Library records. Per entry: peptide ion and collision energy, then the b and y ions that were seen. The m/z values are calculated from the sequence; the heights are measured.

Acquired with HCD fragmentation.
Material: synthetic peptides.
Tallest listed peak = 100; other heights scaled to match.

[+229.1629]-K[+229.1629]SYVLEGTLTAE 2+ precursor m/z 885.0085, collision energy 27
148.060 3 y1
219.098 3 y2
320.145 4 y3
433.229 2 y4
587.428 3 b1
589.863 24 b6++
591.298 2 y6
618.374 9 b7++
668.897 65 b8++
674.460 2 b2
720.341 2 y7
725.440 72 b9++
775.963 100 b10++
811.482 35 b11++
833.425 2 y8
837.523 3 b3
936.592 9 b4
1049.676 10 b5
1178.719 11 b6
1235.740 5 b7
1336.788 12 b8
1449.872 9 b9
1550.919 2 b10

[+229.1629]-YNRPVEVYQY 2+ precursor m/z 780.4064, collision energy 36
182.081 20 y1
310.140 9 y2
393.234 12 b1
430.253 6 b5++
494.774 100 b6++
507.276 9 b2
544.309 37 b7++
625.840 45 b8++
663.378 13 b3
689.869 39 b9++
859.499 4 b5
897.435 5 y7
988.541 63 b6
1087.610 23 b7
1167.579 11 y9
1250.673 22 b8

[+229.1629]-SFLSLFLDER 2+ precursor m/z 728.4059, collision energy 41
175.119 40 y1
304.162 100 y2
317.202 18 b1
419.188 3 y3
464.271 19 b2
532.273 2 y4
577.355 17 b3
664.387 34 b4
679.341 3 y5
777.471 20 b5
792.425 3 y6
879.457 5 y7
924.539 10 b6
992.541 4 y8
1037.623 2 b7
1139.609 4 y9
1152.650 7 b8

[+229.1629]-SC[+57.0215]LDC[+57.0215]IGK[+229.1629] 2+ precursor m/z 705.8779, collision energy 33
317.202 44 b1
376.276 36 y1
433.297 100 y2
477.233 41 b2
546.381 29 y3
590.317 29 b3
821.439 42 y5
865.375 42 b5
934.523 21 y6
978.459 24 b6
1035.480 15 b7
1094.554 20 y7